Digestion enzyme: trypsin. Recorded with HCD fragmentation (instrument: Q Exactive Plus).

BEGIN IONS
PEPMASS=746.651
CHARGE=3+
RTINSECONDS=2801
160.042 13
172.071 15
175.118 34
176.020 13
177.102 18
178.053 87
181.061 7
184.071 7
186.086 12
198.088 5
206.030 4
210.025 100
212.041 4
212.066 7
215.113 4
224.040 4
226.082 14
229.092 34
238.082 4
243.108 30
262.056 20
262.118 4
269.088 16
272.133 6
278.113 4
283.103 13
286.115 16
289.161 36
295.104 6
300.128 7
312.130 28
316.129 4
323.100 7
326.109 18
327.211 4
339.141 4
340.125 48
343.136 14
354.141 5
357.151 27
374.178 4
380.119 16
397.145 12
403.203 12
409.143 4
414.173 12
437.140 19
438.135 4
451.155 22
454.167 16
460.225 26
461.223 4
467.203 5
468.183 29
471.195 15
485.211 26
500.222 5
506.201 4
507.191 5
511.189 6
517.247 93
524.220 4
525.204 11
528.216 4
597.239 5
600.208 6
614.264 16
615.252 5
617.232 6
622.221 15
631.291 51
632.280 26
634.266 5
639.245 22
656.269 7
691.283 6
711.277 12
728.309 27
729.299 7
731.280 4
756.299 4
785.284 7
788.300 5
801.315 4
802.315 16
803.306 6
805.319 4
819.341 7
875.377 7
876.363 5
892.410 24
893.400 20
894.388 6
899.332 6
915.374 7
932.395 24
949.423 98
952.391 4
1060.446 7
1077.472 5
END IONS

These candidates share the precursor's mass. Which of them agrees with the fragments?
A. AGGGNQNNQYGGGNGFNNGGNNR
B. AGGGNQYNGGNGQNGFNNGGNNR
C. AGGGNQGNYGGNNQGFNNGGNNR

Candidate C: AGGGNQGNYGGNNQGFNNGGNNR. b and y ions with a match: 12 for A, 14 for B and 16 for C.

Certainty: 0.99
Annotated peaks: GN internal at 172.071, y1+ at 175.118, b3+ at 186.086, a4+ at 215.113, NN internal at 229.092, b4+ at 243.108, FN internal at 262.118, y2-NH3+ at 272.133, NY internal at 278.113, GNN internal at 286.115, y2+ at 289.161, GNQ internal at 300.128, b5-H2O+ at 339.141, b5-NH3+ at 340.125, GGNN internal at 343.136, b5+ at 357.151, y3+ at 403.203, NQGN internal at 414.173, y4+ at 460.225, b6-H2O+ at 467.203, b6-NH3+ at 468.183, b6+ at 485.211, y5-NH3+ at 500.222, y5+ at 517.247, b7-H2O+ at 524.220, b7-NH3+ at 525.204, y6-NH3+ at 614.264, y6+ at 631.291, b8-NH3+ at 639.245, b8+ at 656.269, y7-NH3+ at 728.309, b9-H2O+ at 801.315, b9-NH3+ at 802.315, b9+ at 819.341, y8-NH3+ at 875.377, b10+ at 876.363, y8+ at 892.410, b11-H2O+ at 915.374, y9-NH3+ at 932.395, y9+ at 949.423, y10-NH3+ at 1060.446, y10+ at 1077.472